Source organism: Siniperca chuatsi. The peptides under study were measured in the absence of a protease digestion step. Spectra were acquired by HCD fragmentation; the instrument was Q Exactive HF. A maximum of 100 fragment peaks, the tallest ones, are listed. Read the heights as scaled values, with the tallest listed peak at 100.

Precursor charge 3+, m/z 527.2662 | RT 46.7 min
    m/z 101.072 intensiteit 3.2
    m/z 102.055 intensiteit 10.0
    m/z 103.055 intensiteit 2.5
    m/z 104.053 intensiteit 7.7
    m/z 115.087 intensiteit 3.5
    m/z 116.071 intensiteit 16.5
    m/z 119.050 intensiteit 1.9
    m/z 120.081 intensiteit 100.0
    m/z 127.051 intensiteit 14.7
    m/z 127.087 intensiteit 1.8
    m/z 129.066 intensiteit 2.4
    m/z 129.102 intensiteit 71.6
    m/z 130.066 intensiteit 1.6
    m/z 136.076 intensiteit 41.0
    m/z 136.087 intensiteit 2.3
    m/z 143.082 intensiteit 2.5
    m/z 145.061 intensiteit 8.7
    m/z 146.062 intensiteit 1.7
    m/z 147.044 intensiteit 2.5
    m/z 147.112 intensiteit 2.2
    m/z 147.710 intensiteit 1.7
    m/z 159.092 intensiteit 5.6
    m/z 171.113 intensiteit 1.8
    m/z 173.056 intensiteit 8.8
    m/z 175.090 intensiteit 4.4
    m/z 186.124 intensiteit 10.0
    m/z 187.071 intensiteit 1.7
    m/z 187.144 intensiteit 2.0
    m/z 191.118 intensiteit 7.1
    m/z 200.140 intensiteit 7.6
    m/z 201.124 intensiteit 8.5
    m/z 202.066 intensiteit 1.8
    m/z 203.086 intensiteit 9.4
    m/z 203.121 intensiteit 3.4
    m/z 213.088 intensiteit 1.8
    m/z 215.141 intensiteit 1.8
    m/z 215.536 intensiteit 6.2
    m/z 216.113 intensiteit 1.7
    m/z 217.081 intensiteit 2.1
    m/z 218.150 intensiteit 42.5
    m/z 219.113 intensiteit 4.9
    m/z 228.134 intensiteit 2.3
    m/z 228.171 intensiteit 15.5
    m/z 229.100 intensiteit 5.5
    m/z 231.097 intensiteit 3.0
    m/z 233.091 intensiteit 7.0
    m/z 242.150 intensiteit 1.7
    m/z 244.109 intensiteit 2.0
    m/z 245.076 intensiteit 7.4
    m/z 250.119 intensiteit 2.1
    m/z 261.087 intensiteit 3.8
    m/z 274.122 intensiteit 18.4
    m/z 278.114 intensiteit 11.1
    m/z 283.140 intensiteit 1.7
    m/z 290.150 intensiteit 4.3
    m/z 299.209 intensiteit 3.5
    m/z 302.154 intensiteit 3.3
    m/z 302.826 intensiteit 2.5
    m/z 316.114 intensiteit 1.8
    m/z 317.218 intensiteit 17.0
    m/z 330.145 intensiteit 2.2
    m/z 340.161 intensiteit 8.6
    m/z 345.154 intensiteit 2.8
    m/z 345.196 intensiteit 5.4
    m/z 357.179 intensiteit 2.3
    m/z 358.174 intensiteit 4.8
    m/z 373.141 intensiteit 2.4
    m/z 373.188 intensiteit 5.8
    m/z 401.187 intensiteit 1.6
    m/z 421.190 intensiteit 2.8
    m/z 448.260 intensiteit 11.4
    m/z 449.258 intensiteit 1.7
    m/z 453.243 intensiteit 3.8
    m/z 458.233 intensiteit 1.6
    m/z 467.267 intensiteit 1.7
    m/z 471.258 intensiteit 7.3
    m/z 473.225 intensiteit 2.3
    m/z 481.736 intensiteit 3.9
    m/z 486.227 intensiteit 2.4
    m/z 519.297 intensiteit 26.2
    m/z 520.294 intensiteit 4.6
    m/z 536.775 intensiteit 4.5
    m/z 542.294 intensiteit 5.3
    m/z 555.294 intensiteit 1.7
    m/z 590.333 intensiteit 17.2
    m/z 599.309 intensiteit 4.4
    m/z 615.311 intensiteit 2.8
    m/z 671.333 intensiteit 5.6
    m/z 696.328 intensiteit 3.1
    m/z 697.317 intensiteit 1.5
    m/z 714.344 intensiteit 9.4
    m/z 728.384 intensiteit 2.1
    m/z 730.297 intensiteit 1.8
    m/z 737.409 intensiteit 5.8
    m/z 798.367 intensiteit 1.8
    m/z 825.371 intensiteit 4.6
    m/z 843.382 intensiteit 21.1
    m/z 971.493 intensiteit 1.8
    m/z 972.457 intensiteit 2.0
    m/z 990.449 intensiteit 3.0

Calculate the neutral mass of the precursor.
M = (m/z − 1.00728) × 3 = 1578.777 Da.

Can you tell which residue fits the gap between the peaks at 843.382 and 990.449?
Observed difference: 147.067. Matching residue: phenylalanine (F). Residue mass: 147.068.

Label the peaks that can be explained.
y2 at 218.150; y3 at 317.218; y4 at 448.260; y5 at 519.297; y6 at 590.333; y7 at 737.409; b2 at 173.056; b4 at 358.174; b5 at 471.258; b7 at 599.309; b8 at 714.344; b9 at 843.382; b10 at 990.449; y2-H2O at 200.140; y2-NH3 at 201.124; y3-H2O at 299.209; b4-H2O at 340.161; b5-H2O at 453.243; b8-H2O at 696.328; b8-NH3 at 697.317; b9-H2O at 825.371; b10-H2O at 972.457; a2 at 145.061; internal-GA-CO at 101.072; internal-AA-CO at 115.087; internal-GA at 129.066; internal-AA at 143.082; internal-IG at 171.113; internal-AM-CO at 175.090; internal-GK at 186.124; internal-AD at 187.071; internal-FA-CO at 191.118; internal-AM at 203.086; internal-DE-CO at 217.081; internal-FA at 219.113; internal-VK at 228.171; internal-IGA at 242.150; internal-DE at 245.076; internal-AAM at 274.122; internal-FAA at 290.150; internal-AMV at 302.154; internal-ADE at 316.114; internal-IGAD at 357.179; internal-FAAM at 421.190; immonium E at 102.055; immonium M at 104.053; immonium F at 120.081

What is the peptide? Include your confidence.
GDGKIGADEFAAMVKA, 99%

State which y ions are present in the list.
y2, y3, y4, y5, y6 and y7.